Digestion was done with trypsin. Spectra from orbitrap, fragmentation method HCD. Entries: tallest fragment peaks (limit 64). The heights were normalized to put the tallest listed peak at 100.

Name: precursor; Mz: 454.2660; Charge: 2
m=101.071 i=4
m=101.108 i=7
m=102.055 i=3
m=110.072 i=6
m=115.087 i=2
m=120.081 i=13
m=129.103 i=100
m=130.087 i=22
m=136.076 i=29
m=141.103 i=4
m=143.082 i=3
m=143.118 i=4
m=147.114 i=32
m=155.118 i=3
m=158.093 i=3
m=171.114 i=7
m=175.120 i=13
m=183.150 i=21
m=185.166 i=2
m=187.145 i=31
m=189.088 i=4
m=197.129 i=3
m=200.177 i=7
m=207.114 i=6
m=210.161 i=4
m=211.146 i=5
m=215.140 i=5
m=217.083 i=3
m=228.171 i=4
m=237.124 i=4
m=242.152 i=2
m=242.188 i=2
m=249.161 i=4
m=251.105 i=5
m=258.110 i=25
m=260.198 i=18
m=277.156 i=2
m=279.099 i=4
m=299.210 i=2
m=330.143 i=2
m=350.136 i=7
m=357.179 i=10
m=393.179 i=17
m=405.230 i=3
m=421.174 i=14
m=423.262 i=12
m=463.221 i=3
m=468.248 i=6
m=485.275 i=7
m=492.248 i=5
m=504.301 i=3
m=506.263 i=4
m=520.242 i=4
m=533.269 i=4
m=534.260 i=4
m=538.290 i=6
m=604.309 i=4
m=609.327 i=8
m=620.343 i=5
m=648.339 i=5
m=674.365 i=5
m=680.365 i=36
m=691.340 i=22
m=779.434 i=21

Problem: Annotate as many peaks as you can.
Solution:
mz,ion
147.114,y1 +K
260.198,y2 +L
423.262,y3 +Y
538.290,y4 +D
609.327,y5 +A
680.365,y6 +A
779.434,y7 +V
228.171,b2 +KV
299.210,b3 +A
485.275,b5 +AD
648.339,b6 +Y
129.103,y1-H2O
130.087,y1-NH3
242.188,y2-H2O
210.161,b2-H2O
211.146,b2-NH3
468.248,b5-NH3
101.108,a1
200.177,a2
620.343,a6
242.152,VAA internal
258.110,AAD internal
350.136,ADY internal
357.179,VAAD internal
421.174,AADY internal
463.221,ADYL internal
136.076,Y immonium

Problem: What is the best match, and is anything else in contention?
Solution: KVAADYLK (0.99)